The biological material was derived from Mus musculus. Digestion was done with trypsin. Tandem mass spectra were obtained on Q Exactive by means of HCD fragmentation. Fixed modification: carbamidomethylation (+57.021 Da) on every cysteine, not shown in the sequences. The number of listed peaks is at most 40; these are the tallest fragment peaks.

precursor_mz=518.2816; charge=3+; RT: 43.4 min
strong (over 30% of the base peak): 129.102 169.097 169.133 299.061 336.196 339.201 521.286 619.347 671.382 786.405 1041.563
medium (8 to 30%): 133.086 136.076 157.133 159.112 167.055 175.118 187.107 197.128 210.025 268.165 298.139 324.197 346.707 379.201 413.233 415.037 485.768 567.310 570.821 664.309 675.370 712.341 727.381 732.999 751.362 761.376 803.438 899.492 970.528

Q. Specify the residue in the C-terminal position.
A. R, arginine.

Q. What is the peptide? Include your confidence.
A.
- VSEPVAALDPAEKAR (99%)

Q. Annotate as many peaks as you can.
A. 619.347 -> y12(2+), 671.382 -> y6, 336.196 -> y6(2+), 521.286 -> y10(2+), 169.133 -> internal PV-CO, 169.097 -> b2-H2O, 786.405 -> y7, 1041.563 -> y10, 339.201 -> internal PVAA, 899.492 -> y8, 268.165 -> internal PVA, 413.233 -> y12(3+), 197.128 -> internal PV, 970.528 -> y9, 159.112 -> a2, 727.381 -> y14(2+), 187.107 -> b2, 485.768 -> y9(2+), 570.821 -> y11(2+), 298.139 -> b3-H2O, 175.118 -> y1, 567.310 -> internal PVAALD